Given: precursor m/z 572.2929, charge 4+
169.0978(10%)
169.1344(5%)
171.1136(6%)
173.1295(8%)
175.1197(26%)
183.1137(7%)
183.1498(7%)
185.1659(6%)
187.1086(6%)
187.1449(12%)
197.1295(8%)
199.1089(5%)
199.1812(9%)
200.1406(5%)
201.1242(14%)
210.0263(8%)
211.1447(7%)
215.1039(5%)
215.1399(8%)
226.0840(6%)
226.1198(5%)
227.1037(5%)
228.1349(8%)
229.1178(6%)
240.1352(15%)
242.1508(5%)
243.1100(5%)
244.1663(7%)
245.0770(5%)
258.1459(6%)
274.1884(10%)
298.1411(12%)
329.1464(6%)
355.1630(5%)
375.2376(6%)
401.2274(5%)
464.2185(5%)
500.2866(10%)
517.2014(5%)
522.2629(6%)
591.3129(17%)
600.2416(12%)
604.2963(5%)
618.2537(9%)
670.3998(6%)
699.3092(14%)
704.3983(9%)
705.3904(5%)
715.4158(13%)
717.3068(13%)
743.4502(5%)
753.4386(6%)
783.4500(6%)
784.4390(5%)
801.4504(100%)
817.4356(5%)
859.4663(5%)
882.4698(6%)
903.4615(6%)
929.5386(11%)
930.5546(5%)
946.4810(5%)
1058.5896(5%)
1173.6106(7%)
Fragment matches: 169.0978 (PA internal), 169.1344 (VP-CO internal), 173.1295 (TV-CO internal), 175.1197 (y_1), 183.1137 (TV-H2O internal), 183.1498 (PL-CO internal), 187.1086 (VD-CO internal), 197.1295 (VP internal), 201.1242 (TV internal), 211.1447 (PL internal), 215.1039 (VD internal), 229.1178 (EV internal), 240.1352 (EK-H2O internal), 245.0770 (DE internal), 258.1459 (EK internal), 274.1884 (y_2), 298.1411 (PAE internal), 375.2376 (y_3), 401.2274 (y_7(2+)), 517.2014 (b_4), 591.3129 (y_5), 600.2416 (b_5-H2O), 618.2537 (b_5), 699.3092 (b_6-H2O), 704.3983 (y_6), 783.4500 (y_7-H2O), 801.4504 (y_7), 929.5386 (y_8), 1058.5896 (y_9), 1173.6106 (y_10)
Proposed sequence: YTDHTVPAEVDEKPLSETVR (confidence 0.99)
Formula: C99H156N26O36
Calculated monoisotopic mass: 2285.1176 Da
Bond coverage: 11 of 19
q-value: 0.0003
Order not fixed by the main ion series: Y1-H4, V6-V10, S16-E17

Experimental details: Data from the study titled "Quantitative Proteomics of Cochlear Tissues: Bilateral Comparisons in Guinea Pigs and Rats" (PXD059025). Organisms in this study: Rattus norvegicus and Cavia porcellus. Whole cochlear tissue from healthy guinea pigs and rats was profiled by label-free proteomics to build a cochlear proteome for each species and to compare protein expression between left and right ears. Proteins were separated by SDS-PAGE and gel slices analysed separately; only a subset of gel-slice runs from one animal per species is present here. Sample conditions: run type: fraction series; material: cochlea (whole tissue); health: healthy; extract: SDS-PAGE in-gel trypsin digest; fraction: gel slice 2. Cleavage enzyme: trypsin. Tandem mass spectra were obtained on Q Exactive by means of HCD fragmentation.